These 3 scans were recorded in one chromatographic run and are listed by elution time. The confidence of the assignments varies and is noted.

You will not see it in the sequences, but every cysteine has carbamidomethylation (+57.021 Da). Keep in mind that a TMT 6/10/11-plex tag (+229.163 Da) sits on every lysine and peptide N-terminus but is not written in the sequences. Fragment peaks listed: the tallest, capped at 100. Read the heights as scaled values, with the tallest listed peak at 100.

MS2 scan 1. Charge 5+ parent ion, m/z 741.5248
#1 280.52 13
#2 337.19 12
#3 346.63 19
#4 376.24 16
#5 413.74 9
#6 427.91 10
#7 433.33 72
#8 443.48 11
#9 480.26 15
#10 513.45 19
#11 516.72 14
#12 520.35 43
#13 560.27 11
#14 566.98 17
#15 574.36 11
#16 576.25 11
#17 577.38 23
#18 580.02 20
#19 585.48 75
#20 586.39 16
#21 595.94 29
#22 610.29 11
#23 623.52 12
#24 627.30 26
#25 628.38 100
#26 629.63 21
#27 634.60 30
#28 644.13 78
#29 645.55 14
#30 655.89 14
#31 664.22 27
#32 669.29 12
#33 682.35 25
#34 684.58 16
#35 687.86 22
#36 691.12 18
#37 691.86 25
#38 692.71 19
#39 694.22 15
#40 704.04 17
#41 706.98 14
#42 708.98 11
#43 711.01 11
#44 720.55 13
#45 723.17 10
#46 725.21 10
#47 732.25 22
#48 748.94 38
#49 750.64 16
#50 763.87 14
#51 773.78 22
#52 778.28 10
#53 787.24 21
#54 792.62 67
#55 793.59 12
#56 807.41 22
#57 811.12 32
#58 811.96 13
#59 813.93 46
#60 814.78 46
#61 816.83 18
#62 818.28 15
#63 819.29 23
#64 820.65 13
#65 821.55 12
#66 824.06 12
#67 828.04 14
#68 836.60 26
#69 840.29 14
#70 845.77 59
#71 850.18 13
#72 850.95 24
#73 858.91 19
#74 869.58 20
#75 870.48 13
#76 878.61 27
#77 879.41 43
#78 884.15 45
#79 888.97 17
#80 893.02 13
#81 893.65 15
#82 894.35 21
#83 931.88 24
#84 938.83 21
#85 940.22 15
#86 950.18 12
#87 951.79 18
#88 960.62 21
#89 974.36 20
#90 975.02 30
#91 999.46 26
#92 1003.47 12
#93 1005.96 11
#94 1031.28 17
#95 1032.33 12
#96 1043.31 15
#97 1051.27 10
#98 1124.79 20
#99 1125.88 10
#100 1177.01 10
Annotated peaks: nothing assigned
Sequence: unassigned

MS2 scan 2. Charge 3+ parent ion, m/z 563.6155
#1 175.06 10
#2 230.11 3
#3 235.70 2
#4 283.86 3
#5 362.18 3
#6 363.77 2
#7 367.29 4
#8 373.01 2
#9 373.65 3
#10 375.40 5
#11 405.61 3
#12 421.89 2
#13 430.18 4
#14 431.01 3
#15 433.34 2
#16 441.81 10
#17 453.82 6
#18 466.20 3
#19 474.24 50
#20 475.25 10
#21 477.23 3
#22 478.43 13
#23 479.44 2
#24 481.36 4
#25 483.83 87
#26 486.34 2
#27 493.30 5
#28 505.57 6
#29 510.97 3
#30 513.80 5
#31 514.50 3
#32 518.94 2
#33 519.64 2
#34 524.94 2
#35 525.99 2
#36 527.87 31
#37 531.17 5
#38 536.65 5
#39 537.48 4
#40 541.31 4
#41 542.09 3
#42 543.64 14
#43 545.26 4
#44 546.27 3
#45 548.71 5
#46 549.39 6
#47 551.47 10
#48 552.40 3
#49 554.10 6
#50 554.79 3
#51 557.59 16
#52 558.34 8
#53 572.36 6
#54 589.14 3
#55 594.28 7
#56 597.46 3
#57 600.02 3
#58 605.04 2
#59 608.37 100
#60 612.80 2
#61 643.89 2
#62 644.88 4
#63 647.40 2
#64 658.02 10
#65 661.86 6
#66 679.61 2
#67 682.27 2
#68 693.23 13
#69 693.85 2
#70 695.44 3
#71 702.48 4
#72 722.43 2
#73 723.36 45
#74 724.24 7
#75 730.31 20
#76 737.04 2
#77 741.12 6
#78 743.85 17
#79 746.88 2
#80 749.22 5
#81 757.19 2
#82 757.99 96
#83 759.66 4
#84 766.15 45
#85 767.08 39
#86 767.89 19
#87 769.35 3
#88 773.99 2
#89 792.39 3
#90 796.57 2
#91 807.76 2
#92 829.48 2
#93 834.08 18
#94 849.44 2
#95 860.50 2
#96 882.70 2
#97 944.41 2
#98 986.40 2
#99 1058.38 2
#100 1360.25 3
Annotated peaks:
y_1+ +R	175.06
y_4+ +VAE	474.24
y_8++	483.83
y_11++ +NLE	661.86
y_11+++	441.81
b_1+ +H	367.29
b_2+ +N	481.36
b_3+ +L	594.28
b_4+ +E	723.36
b_4++	362.18
b_6++ +HA	466.20
b_8++ +FD[Cation:Na]	608.37
b_9++ +V	658.02
b_10++ +A	693.23
b_11++ +E	757.99
p-H2O+++	557.59
y_4+ isotope	475.25
b_4+ isotope	724.24
Sequence: HNLEHAFDVAER with a sodium ion in place of a proton (+21.982 Da); the site is not settled
Estimated probability: 90%
Source protein: Spectrin beta chain, erythrocytic (Sptb, P15508) | Protein's organism: Mus musculus

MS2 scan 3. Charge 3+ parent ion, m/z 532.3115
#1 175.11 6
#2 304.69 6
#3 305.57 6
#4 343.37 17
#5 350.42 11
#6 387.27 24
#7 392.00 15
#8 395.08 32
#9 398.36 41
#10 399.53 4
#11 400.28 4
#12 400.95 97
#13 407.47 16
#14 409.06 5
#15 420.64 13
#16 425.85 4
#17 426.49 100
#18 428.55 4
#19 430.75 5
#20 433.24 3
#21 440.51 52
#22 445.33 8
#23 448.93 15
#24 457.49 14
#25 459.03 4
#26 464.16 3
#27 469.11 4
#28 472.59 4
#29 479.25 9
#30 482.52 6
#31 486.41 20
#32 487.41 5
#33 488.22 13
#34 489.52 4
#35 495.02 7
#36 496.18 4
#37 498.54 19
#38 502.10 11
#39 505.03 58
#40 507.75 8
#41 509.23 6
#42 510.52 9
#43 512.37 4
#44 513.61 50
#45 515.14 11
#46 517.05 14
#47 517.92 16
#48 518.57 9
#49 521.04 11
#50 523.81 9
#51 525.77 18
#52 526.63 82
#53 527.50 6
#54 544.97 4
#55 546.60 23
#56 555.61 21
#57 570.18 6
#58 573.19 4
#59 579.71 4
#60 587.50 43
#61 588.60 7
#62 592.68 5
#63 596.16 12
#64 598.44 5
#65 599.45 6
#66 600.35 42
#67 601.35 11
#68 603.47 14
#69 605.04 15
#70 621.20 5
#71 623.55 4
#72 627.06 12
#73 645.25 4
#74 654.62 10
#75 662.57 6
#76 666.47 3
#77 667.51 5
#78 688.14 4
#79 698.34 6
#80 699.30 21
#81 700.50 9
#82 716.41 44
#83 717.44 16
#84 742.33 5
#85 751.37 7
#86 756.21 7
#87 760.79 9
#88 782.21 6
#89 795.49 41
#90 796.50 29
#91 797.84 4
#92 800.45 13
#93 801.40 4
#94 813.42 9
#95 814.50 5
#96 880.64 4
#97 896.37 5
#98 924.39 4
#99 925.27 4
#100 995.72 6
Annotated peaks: nothing assigned
Sequence: unidentified

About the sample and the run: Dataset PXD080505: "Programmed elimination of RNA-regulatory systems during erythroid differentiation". The study's record names Homo sapiens and Mus musculus. The sample: material: sorted blood reticulocytes; method: TMT multiplexed, SPS-MS3 with FAIMS; fraction: BPRP fraction 10. Digestion was done with trypsin. Ion dissociation was performed by CID. Fragment masses are of low resolution, good to about 0.5 m/z.